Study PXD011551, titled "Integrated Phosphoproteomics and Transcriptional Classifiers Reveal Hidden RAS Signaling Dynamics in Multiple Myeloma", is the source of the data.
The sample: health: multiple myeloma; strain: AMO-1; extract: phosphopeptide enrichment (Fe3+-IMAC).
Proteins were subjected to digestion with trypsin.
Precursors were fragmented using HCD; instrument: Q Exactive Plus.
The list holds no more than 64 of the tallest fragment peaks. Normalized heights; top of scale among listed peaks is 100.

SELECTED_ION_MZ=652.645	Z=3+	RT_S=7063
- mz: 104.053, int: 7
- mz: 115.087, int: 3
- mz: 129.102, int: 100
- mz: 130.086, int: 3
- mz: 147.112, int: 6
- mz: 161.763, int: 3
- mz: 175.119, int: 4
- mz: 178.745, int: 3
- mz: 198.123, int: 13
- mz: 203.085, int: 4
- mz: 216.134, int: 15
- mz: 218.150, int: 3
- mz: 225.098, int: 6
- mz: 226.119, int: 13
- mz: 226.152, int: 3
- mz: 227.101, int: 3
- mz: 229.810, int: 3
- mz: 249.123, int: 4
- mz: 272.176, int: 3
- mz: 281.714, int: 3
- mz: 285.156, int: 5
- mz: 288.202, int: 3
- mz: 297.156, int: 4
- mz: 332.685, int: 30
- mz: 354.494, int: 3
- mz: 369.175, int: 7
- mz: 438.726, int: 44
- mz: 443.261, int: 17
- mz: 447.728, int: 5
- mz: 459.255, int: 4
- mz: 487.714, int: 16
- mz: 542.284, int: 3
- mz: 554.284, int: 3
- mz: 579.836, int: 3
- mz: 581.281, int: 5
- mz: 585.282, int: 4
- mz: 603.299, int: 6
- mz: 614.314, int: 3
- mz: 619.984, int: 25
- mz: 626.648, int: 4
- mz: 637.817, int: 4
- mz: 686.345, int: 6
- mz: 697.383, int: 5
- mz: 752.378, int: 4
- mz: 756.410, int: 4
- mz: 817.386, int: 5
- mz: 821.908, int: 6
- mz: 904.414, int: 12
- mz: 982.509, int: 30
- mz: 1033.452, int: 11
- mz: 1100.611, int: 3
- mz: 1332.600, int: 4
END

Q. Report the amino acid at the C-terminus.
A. It is lysine (K).

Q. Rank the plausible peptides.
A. SKS[Phospho]LADIKESMENPQAK - 0.95

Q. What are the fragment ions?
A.
- M immonium, 104.053
- y1-H2O, 129.102
- y1-NH3, 130.086
- y1, 147.112
- b2-H2O, 198.123
- b2, 216.134
- y2, 218.150
- b3-H3PO4, 285.156
- int(PQA), 297.156
- y4, 443.261
- y10++, 581.281
- prec-H3PO4+++, 619.984
- y11++, 637.817
- y6, 686.345
- b7-H3PO4, 697.383
- y7, 817.386
- y15-H3PO4++, 821.908
- y8, 904.414
- y9, 1033.452

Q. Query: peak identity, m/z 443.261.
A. The peak at m/z 443.261 is assigned to y4, which represents the last 4 residues (PQAK), charge 1+.

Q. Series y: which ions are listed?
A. y1, y2, y4, y6, y7, y8, y9, y10 and y11.

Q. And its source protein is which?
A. Calmodulin-regulated spectrin-associated protein 2 (CAMSAP2, Q08AD1), residues 842 to 858.